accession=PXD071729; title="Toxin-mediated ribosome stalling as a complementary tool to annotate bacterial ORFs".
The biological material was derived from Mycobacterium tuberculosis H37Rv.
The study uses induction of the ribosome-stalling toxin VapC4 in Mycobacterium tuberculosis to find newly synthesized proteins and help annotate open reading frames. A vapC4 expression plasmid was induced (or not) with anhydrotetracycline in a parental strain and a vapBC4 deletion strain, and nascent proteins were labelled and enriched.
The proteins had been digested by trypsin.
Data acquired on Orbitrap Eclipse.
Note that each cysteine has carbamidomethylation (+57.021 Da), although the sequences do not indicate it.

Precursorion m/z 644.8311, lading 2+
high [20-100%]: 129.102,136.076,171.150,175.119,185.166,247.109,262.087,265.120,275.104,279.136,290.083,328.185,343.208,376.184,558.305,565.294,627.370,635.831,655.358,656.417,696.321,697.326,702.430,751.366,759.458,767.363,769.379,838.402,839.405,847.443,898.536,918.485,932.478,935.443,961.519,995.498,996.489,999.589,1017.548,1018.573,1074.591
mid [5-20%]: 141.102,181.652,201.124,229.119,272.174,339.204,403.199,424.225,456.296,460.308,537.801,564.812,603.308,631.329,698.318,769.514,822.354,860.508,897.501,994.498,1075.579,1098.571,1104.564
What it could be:
1. CETELTVLAPR 0.99
Modified residues: only the fixed ones
Chemical formula: C54H93N15O19S
Calculated monoisotopic mass: 1287.6493 Da
Precursor mass error: -1.3 ppm
Explained intensity: 18%
Bond coverage: 8 of 10
Protein: Uncharacterized protein Rv1278 (Rv1278, P9WM41)
Residues: 94-104
Protein's organism: Mycobacterium tuberculosis
Measured neutral mass: 1287.648 Da
Stretches of unproven order: E4-L5, T6-V7
Marked peaks:
999.589: y_9
175.119: y_1
635.831: precursor-H2O^2
290.083: b_2
898.536: y_8
656.417: y_6
262.087: a_2
343.208: y_3
272.174: y_2
564.812: y_10^2
456.296: y_4
Probably co-isolated: AAQGTTGPLFIGR [z=2] - y_6 702.430, y_7 759.458, y_8 860.508, y_10 1018.573